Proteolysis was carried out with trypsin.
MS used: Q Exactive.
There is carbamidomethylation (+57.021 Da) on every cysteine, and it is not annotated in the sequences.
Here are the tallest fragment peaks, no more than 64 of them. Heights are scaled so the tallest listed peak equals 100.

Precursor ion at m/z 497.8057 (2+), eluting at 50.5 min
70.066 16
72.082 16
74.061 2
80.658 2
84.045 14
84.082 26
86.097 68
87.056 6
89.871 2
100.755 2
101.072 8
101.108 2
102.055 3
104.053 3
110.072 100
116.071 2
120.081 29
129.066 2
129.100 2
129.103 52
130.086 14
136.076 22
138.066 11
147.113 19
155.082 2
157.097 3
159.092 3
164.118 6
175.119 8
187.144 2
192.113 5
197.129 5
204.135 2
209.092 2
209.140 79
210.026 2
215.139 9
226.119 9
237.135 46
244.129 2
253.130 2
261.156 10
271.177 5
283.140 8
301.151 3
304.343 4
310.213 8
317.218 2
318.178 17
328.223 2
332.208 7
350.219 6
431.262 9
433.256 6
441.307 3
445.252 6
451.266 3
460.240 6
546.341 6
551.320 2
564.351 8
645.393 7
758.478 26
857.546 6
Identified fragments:
immonium H: 110.072
a(2): 209.140
immonium L/I: 86.097
y(1)-H2O: 129.103
b(2): 237.135
y(7): 758.478
immonium K-NH3: 84.082
y(1): 147.113
y(3): 318.178
immonium V: 72.082
y(1)-NH3: 130.086
y(2): 261.156
int(LT): 215.139
y(4): 431.262
b(5): 564.351
int(LTL-H2O): 310.213
b(3)-H2O: 332.208
y(6): 645.393
immonium N: 87.056
b(4)-H2O: 433.256
y(8): 857.546
b(5)-H2O: 546.341
b(3): 350.219
int(LT-H2O): 197.129
y(3)-NH3: 301.151
int(LTLL): 441.307
b(4): 451.266
immonium K: 101.108
immonium T: 74.061
int(LT-CO): 187.144
y(2)-NH3: 244.129
int(LTL): 328.223
Match: HVLTLLGNK
Conf.: confident
Lower-ranked matches: n/a
Error: -0.3 ppm
Share of listed intensity explained: 74%
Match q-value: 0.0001
Residues whose order the peaks leave open: none